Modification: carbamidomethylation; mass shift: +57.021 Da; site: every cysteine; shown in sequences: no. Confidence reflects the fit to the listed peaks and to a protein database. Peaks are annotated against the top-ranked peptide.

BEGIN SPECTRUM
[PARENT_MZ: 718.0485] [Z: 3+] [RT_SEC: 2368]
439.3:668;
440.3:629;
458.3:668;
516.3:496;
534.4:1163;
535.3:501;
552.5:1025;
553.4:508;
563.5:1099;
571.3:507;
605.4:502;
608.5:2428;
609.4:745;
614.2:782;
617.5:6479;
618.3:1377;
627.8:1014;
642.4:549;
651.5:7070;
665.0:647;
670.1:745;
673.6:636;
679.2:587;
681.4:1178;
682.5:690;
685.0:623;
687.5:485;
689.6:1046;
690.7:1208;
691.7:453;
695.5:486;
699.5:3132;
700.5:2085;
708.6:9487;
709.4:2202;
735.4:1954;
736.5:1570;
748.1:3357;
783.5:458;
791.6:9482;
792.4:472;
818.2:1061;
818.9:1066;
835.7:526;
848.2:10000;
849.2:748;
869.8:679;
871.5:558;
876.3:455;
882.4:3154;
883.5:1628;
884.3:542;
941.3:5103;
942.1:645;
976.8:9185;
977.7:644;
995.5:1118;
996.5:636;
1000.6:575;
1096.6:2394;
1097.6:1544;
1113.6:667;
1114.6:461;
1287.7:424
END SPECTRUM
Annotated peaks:
| m/z | ion |
|---|---|
| 458.3 | b4 |
| 516.3 | y4 |
| 571.3 | b5 |
| 605.4 | y10++ |
| 627.8 | y16+++ or b17+++ |
| 651.5 | y17+++ |
| 670.1 | y11++ |
| 748.1 | y13++ |
| 783.5 | b14++ |
| 791.6 | y14++ |
| 818.9 | b15++ |
| 848.2 | y15++ |
| 941.3 | y16++ or b17++ |
| 976.8 | y17++ |
Suggested sequence: TVAWISGVEHVRETAPFPR (0.99)
PTMs: none | Monoisotopic mass: 2151.1225 Da | Cleavages seen: 8 of 18 | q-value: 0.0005 | Source protein: Asparagine--tRNA ligase (asnS, P67571) | Taxon: Staphylococcus aureus | Order not shown by the fragments: T1-V2, A3-W4, G7-V8, H10-T14, P16-R19

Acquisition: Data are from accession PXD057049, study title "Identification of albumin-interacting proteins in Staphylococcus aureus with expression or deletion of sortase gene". The sample comes from Staphylococcus aureus. Conditions of this sample: genotype: srtA deletion; treatment: albumin bait; extract: albumin pull-down. The proteins were cleaved with trypsin. MS/MS on LTQ Orbitrap Elite, fragmentation by CID. Fragment tolerance: 0.5 m/z.